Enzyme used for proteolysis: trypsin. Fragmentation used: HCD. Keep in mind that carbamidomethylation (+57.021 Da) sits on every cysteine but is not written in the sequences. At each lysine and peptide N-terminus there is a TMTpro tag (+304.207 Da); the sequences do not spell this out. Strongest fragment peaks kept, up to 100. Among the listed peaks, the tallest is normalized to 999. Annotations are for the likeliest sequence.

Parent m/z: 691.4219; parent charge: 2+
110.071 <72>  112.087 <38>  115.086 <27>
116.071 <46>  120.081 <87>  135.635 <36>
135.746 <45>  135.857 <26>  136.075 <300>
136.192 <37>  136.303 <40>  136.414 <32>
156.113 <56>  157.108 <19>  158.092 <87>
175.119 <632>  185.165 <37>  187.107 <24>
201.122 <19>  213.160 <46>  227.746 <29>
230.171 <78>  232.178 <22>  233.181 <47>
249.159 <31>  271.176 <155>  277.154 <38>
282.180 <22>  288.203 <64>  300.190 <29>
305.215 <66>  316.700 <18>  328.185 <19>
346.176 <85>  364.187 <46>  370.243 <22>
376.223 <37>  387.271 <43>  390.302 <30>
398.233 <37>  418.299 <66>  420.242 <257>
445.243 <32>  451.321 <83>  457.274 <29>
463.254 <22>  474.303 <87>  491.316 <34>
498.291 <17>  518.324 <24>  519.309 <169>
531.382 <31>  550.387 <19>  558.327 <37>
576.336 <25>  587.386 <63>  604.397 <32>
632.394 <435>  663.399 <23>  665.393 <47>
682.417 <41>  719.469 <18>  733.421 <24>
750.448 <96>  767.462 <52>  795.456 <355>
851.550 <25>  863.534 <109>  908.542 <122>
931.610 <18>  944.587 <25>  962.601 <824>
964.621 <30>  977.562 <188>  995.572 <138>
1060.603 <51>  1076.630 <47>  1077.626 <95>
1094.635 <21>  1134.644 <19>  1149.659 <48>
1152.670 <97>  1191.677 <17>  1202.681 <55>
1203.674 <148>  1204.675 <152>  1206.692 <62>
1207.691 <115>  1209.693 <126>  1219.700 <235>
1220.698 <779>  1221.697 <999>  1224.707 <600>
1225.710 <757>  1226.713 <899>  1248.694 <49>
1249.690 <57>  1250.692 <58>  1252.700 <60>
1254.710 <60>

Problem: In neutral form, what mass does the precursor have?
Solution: The value is 1380.829 Da, the product of (m/z − 1.00728) and 2.

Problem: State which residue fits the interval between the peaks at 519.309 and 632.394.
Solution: The distance between the peaks is 113.085, which fits the residue mass of leucine or isoleucine (L/I), 113.084.

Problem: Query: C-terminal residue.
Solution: Arginine (R)

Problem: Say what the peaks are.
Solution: y1 at 175.119 | y2 at 288.203 | y3 at 387.271 | y4 at 474.303 | y5 at 587.386 | y6 at 750.448 | y7 at 863.534 | y8 at 962.601 | b1 at 420.242 | b2 at 519.309 | b3 at 632.394 | b4 at 795.456 | b5 at 908.542 | b6 at 995.572 | b7 at 1094.635 | y1-H2O at 157.108 | y1-NH3 at 158.092 | y2-NH3 at 271.176 | y3-NH3 at 370.243 | y4-NH3 at 457.274 | y6-NH3 at 733.421 | y8-H2O at 944.587 | b6-H2O at 977.562 | b7-H2O at 1076.630 | a2 at 491.316 | a3 at 604.397 | a4 at 767.462 | precursor-H2O++ at 682.417 | internal-LSV-H2O at 282.180 | internal-LSV at 300.190 | internal-YLS-H2O at 346.176 | internal-YLS at 364.187 | internal-VLY at 376.223 | internal-YLSV at 463.254 | immonium R-NH3 at 112.087 | immonium Y at 136.075 | tag ion at 305.215

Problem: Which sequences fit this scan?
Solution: DVLYLSVIR (prob. 99%)

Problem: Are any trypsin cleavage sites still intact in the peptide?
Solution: Missed sites: 0.

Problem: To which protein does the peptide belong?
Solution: Ceramide transfer protein (CERT1, Q9Y5P4), residues 505 to 513.

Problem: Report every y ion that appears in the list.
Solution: y1, y2, y3, y4, y5, y6, y7 and y8.